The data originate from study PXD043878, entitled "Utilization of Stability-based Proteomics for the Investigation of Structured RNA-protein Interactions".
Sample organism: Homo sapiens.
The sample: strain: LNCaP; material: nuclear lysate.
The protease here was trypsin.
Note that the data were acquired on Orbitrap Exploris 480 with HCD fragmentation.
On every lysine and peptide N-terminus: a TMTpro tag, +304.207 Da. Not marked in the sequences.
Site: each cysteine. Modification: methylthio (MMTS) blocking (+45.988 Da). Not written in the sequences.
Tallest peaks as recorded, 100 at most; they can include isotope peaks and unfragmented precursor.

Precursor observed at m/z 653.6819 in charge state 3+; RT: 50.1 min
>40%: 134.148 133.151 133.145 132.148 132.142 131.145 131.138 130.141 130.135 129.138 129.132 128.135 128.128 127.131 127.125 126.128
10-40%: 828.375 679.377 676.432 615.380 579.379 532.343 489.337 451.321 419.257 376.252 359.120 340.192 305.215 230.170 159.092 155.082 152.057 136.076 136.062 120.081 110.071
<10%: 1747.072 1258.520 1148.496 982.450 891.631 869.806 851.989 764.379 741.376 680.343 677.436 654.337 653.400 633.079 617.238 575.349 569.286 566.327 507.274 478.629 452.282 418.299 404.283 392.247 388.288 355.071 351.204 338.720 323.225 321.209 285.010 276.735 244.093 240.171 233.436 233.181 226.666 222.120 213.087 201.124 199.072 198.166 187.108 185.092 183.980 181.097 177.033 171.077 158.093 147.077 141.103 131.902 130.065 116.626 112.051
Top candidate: NIM[Oxidation]CPGLTSPGAK (confidence 99%)
Modifications: oxidation on M3; Molecular formula: C71[13C]14H145N17[15N]4O24S3; Monoisotopic mass: 1958.0285 Da; Precursor error: -2.3 ppm; Share of listed intensity explained: 71%; Backbone bonds with an ion: 8 of 12; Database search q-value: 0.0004; Neutral mass: 1958.024 Da; Order not shown by the fragments: P5-G6, L7-S9, G11-A12
Ions assigned: tag reporter = 126.128 | tag reporter = 127.125 | tag reporter = 127.131 | tag reporter = 128.128 | tag reporter = 128.135 | tag reporter = 129.132 | tag reporter = 129.138 | tag reporter = 130.135 | tag reporter = 130.141 | tag reporter = 131.138 | tag reporter = 131.145 | tag reporter = 132.142 | tag reporter = 132.148 | tag reporter = 133.145 | tag reporter = 133.151 | tag reporter = 134.148 | intact tag = 305.215 | y4^2 = 338.720 | b1 = 419.257 | y1 = 451.321 | b2 = 532.343 | y3 = 579.379 | b3-64 = 615.380 | y4 = 676.432 | y4 M+1 = 677.436 | b3 = 679.377 | b4-64 = 764.379 | b4 = 828.375 | b6 = 982.450